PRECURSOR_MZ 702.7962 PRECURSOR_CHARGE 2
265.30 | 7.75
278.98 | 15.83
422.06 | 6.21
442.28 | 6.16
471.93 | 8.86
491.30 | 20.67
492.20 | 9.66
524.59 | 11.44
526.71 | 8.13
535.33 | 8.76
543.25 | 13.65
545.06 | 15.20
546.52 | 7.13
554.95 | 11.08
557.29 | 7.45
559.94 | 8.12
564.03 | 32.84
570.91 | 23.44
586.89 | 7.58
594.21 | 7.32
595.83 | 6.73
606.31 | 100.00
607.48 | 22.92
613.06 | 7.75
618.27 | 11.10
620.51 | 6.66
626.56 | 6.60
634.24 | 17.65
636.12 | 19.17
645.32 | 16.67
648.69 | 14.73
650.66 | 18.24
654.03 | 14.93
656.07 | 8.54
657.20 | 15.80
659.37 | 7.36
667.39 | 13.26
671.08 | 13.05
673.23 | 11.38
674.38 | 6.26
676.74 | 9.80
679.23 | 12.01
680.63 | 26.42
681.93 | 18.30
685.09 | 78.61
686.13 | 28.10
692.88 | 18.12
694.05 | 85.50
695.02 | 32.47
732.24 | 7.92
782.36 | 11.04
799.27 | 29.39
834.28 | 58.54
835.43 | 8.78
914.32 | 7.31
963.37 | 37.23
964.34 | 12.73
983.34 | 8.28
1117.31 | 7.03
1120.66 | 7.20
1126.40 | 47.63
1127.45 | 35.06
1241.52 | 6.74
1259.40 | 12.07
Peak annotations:
491.30  y5
606.31  y6 +D
834.28  y8 +EV
963.37  y9 +E
1126.40  y10 +Y
564.03  y10²⁺
1241.52  y11 +D
278.98  b2 +YD
442.28  b3 +Y
799.27  b6 +EEV
914.32  b7 +D
983.34  b8-H2O
694.05  precursor-H2O²⁺
607.48  y6 13C
835.43  y8 13C
964.34  y9 13C
1127.45  y10 13C
Best candidate: YDYEEVDSDAAK
Probability: 0.99
Elemental formula: C60H85N13O26 | Theoretical neutral mass: 1403.5729 Da | Intensity explained: 45% | Protein: phosphoglucomutase (alpha-D-glucose-1,6-bisphosphate-dependent) (M408DRAFT_21063, A0A0C3BK44) | Residues: 423-434 | Taxon: Serendipita vermifera | Precursor neutral mass: 1403.578 Da

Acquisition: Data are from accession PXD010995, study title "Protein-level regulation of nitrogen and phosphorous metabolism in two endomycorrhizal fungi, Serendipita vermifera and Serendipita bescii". Sample origin: Serendipita vermifera MAFF 305830. Recorded for this sample: method: 2D LC-MS/MS, LTQ Orbitrap. Proteins were subjected to digestion with trypsin. MS2 resolution: low (0.5 m/z tolerance).